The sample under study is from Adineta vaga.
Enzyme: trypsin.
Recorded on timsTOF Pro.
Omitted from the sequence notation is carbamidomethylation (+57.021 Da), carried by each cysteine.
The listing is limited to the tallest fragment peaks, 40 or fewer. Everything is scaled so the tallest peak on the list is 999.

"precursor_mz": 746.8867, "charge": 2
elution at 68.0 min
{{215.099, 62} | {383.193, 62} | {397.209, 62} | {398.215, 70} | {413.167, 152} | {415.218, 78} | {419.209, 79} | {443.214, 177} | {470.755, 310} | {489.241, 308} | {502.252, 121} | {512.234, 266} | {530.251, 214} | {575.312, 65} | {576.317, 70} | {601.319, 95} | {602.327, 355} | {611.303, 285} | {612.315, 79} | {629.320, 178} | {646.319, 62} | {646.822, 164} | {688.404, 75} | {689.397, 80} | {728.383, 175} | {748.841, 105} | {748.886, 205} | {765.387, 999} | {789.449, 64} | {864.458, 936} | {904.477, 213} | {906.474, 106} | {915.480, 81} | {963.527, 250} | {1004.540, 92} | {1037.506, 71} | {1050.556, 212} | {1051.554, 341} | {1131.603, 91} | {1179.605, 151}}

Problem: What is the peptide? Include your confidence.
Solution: VDVESVVYLAQDR
How sure: 99%
Other contenders: n/a

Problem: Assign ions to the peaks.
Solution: 215.099 is b2, 383.193 is y6^2, 415.218 is a4, 443.214 is b4, 489.241 is y4, 502.252 is a5, 512.234 is b5-H2O, 530.251 is b5, 601.319 is a6, 602.327 is y5, 611.303 is b6-H2O, 629.320 is b6, 728.383 is b7, 765.387 is y6, 864.458 is y7, 963.527 is y8, 1004.540 is b9, 1050.556 is y9, 1179.605 is y10

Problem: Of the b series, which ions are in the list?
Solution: b2, b4, b5, b6, b7 and b9.

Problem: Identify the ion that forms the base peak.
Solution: The identity of the m/z 765.387 peak is y6: the last 6 residues (YLAQDR), charge 1+.

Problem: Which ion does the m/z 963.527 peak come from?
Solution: m/z 963.527 is labelled y8, which refers to the last 8 residues (VVYLAQDR), charge 1+.